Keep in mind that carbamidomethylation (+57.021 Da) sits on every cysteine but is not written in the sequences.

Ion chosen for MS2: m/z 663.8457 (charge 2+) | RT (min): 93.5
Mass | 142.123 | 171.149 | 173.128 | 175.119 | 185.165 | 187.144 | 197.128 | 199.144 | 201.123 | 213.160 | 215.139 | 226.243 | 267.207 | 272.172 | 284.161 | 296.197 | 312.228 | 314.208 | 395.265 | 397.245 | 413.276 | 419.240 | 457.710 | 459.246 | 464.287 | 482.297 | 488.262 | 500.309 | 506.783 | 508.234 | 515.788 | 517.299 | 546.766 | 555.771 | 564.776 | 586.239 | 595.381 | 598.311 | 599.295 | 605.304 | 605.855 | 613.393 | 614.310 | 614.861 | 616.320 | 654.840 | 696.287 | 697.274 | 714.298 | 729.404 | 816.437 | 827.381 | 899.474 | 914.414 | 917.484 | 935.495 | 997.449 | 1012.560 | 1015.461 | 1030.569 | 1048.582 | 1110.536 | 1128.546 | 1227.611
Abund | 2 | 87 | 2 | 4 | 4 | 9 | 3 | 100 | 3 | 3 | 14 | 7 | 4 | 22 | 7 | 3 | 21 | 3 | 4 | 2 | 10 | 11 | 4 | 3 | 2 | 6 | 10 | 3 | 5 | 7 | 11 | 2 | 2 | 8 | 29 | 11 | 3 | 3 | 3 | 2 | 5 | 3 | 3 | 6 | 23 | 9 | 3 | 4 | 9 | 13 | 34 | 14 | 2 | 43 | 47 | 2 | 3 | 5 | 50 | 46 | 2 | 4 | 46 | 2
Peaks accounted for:
171.149	a2
173.128	int. SL-CO
175.119	y1
185.165	int. VL-CO
187.144	int. LT-CO
197.128	int. LT-H2O
199.144	b2
201.123	int. SL
213.160	int. VL
215.139	int. LT
272.172	y2
296.197	int. VLT-H2O
312.228	b3
314.208	int. VLT
395.265	b4-H2O
413.276	b4
419.240	y3
457.710	y7 2+
459.246	y8-H3PO4 2+
482.297	b5-H2O
488.262	y4-H3PO4
500.309	b5
508.234	y8 2+
515.788	y9-H3PO4 2+
555.771	y9-H2O 2+
564.776	y9 2+
586.239	y4
595.381	b6-H2O
605.304	y10-H2O 2+
613.393	b6
614.310	y10 2+
614.861	prec-H3PO4 2+
616.320	y5-H3PO4
654.840	prec-H2O 2+
696.287	y5-H2O
697.274	y5-NH3
714.298	y5
729.404	y6-H3PO4
816.437	y7-H3PO4
827.381	y6
914.414	y7
917.484	y8-H3PO4
997.449	y8-H2O
1015.461	y8
1030.569	y9-H3PO4
1110.536	y9-H2O
1128.546	y9
1227.611	y10
Candidates, best first:
#1 VVLTSLQS(ph)FPR: 99%
Mods: phosphorylation on S8
Precursor error: +1.8 ppm
Backbone bonds with an ion: 10 of 10
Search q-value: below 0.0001
Measured neutral mass: 1325.677 Da
Residues whose order the peaks leave open: none

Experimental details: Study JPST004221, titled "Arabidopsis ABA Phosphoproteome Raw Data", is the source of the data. The sample was prepared from Arabidopsis thaliana. Sample details: strain: Col-0; genotype: wild type; material: shoot; treatment: abscisic acid (ABA); dose: 50 µM; time: 90 min; extract: phosphopeptide enrichment (HAMMOC). The sample was digested using trypsin. The instrument was Q Exactive, and the fragmentation method was HCD.